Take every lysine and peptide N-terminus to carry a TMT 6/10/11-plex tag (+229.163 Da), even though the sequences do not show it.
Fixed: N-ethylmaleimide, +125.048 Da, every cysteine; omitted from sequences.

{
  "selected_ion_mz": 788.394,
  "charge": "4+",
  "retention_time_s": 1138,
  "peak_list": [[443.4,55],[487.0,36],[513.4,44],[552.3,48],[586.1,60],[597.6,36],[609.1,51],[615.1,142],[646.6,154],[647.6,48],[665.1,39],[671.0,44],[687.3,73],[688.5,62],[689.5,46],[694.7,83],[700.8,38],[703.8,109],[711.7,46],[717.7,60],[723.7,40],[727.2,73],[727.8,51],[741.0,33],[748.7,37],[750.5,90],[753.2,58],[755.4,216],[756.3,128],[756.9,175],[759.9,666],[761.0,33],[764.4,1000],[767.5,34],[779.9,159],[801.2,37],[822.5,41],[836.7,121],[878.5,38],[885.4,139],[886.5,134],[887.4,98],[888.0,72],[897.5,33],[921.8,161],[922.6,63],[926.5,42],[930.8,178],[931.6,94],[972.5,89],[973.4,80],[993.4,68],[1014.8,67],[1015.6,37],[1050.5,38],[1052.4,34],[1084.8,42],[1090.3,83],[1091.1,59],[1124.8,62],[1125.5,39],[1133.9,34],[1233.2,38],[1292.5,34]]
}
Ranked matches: {"AKPAAQSEEETATSPAAS[+79.9663]PTPQSAER": "55%", "AKPAAQSEEETATS[+79.9663]PAASPTPQSAER": "35%"}
Precursor neutral mass: 3149.547 Da
Peak assignments for the first candidate: 764.4 is prec-H3PO4++++, 755.4 is b3, 930.8 is b14++, 646.6 is y12++, 885.4 is y8, 756.3 is b3 13C, 836.7 is b12++, 750.5 is b10++, 687.3 is y6, 1052.4 is y9, 897.5 is b5

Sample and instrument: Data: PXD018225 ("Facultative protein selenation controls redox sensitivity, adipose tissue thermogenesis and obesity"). The sample under study is from Mus musculus. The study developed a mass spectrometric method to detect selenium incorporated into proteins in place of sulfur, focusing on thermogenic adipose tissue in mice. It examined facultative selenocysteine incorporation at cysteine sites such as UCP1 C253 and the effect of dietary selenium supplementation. Protease used: trypsin. Instrument used: LTQ Orbitrap Velos. Fragmentation used: CID. Fragment tolerance: 0.5 m/z.